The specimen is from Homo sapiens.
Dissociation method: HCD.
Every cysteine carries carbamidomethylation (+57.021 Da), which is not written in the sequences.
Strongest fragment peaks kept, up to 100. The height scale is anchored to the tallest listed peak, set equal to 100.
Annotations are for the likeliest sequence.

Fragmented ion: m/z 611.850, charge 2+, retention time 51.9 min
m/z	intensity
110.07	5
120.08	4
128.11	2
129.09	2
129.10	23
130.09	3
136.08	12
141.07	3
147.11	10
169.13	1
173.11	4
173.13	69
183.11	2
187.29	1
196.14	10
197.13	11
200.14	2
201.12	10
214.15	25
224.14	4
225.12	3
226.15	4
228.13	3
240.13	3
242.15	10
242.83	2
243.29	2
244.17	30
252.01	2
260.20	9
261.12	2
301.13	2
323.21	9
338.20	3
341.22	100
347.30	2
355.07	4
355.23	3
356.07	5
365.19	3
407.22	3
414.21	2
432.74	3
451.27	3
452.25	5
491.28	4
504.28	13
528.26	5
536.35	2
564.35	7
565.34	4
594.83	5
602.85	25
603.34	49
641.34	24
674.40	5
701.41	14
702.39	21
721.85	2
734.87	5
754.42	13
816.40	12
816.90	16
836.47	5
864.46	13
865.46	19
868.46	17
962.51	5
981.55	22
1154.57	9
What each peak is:
| m/z | ion |
|---|---|
| 147.11 | y1 |
| 244.17 | y2 |
| 341.22 | y3 |
| 504.28 | y4 |
| 641.34 | y5 |
| 754.42 | y6 |
| 868.46 | y7 |
| 981.55 | y8 |
| 491.28 | y8^2 |
| 242.15 | b2 |
| 355.23 | b3 |
| 129.10 | y1-H2O |
| 130.09 | y1-NH3 |
| 226.15 | y2-H2O |
| 323.21 | y3-H2O |
| 224.14 | b2-H2O |
| 225.12 | b2-NH3 |
| 338.20 | b3-NH3 |
| 451.27 | b4-H2O |
| 452.25 | b4-NH3 |
| 564.35 | b5-H2O |
| 565.34 | b5-NH3 |
| 701.41 | b6-H2O |
| 702.39 | b6-NH3 |
| 864.46 | b7-H2O |
| 865.46 | b7-NH3 |
| 432.74 | b7-H2O^2 |
| 962.51 | b8-NH3 |
| 214.15 | a2 |
| 602.85 | parent-H2O^2 |
| 603.34 | parent-NH3^2 |
| 200.14 | internal LN-CO |
| 228.13 | internal LN |
| 261.12 | internal YP |
| 301.13 | internal HY |
| 365.19 | internal NLH |
| 414.21 | internal LHY |
| 528.26 | internal NLHY |
| 110.07 | imm H |
| 136.08 | imm Y |
Sequence: QLLNLHYPPK
Match confidence: 99%
Alternative assignments: none
Mods: none
Elemental formula: C58H91N15O14
Calculated monoisotopic mass: 1221.6870 Da
Intensity explained: 71%
Protein match: Pescadillo homolog (PES1, O00541)
Protein's organism: Homo sapiens
Residues whose order the peaks leave open: Q1-L2